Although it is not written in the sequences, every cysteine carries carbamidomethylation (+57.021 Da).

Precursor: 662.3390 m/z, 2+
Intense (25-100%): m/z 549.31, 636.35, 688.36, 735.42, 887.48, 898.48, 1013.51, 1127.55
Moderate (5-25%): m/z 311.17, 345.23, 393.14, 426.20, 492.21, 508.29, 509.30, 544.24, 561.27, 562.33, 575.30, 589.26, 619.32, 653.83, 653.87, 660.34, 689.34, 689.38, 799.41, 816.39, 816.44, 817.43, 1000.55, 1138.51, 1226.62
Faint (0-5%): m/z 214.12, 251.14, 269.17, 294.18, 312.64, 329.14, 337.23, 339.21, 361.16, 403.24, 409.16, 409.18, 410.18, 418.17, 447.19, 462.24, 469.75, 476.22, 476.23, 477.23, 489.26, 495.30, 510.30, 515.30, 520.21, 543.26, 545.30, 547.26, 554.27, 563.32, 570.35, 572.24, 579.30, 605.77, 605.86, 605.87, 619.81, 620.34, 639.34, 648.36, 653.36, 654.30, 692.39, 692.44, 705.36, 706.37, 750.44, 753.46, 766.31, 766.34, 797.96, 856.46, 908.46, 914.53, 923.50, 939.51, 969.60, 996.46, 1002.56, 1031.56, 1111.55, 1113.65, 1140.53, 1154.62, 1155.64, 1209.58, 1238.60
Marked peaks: 345.23: y3 +AVR, 508.29: y4 +Y, 636.35: y5 +Q, 735.42: y6 +V, 898.48: y7 +Y, 1013.51: y8 +D, 1127.55: y9 +N, 1226.62: y10 +V, 311.17: b3 +PVN, 426.20: b4 +D, 589.26: b5 +Y, 816.39: b7 +VQ, 619.32: y5-NH3, 1209.58: y10-NH3, 561.27: a5, 653.83: parent-NH3 2+, 393.14: NDY internal, 492.21: VNDY internal
Leading candidate: PVNDYVQYAVR (confidence 0.99)
Mods: none
Elemental formula: C60H90N16O18
Explained intensity: 56%
Backbone bonds with an ion: 8 of 10
From protein: 40S ribosomal protein S3 (B3G4T1)
Residues: 165-175
Observed mass: 1322.663 Da
Peptide ends: one end was not made by the enzyme
Order not shown by the fragments: A9-R11

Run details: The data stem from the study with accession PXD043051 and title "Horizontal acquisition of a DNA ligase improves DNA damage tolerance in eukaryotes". The sample was obtained from Adineta vaga. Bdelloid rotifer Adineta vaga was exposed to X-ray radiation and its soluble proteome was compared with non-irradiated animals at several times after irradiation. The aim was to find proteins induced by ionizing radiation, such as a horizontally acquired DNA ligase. Experimental condition: material: whole animal soluble protein extract. The proteins had been digested by trypsin. Source instrument: timsTOF Pro.